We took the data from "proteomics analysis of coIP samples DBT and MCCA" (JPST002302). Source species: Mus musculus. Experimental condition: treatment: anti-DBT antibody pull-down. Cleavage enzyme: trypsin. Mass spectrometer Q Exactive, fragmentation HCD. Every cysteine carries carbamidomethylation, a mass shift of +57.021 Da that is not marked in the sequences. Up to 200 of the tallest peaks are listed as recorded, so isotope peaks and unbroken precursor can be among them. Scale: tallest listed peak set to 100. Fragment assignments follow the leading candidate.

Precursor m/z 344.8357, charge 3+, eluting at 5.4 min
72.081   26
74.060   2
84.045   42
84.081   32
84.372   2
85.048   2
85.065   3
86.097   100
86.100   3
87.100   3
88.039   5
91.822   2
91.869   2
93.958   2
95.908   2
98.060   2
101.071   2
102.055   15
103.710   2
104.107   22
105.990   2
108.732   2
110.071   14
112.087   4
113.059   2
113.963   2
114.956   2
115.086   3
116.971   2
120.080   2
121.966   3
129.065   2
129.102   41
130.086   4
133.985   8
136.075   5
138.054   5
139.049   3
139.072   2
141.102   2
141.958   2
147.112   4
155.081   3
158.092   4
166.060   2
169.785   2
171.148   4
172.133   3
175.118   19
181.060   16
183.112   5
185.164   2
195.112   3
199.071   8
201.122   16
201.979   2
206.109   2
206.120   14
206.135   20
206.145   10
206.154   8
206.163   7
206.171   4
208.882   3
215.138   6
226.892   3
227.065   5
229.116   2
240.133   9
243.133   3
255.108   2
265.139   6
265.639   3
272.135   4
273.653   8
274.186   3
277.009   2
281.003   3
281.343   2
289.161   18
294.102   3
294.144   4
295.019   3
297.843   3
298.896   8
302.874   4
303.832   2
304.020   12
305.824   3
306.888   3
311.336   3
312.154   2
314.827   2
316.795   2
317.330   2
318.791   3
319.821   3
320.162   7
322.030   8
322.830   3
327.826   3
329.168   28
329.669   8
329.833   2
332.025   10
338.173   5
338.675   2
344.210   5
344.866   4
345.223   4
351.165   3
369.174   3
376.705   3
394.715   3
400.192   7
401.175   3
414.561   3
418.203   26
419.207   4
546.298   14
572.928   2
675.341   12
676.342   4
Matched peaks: 175.12: y1 +R, 289.16: y2 +N, 418.20: y3 +E, 546.30: y4 +K, 273.65: y4++, 675.34: y5 +E, 338.17: y5++, 394.72: y6++ +I, 158.09: y1-NH3, 272.14: y2-NH3, 400.19: y3-H2O, 401.18: y3-NH3, 265.14: y4-NH3++, 329.17: y5-H2O++, 227.07: b2-H2O, 102.06: a1, 84.05: E-H2O immonium, 84.08: K-NH3 immonium, 86.10: L/I immonium, 88.04: D immonium, 112.09: R-NH3 immonium, 85.05: E-H2O immonium M+1, 87.10: L/I immonium M+1, 265.64: y4-NH3++ M+1, 329.67: y5-H2O++ M+1, 338.68: y5++ M+1, 419.21: y3 M+1, 676.34: y5 M+1
Best hit: EDIEKENR - 99%
Elemental formula: C41H69N13O18; Calculated monoisotopic mass: 1031.4884 Da; Share of listed intensity explained: 45%; Bonds covered: 6 of 7; Stretches of unproven order: E1-D2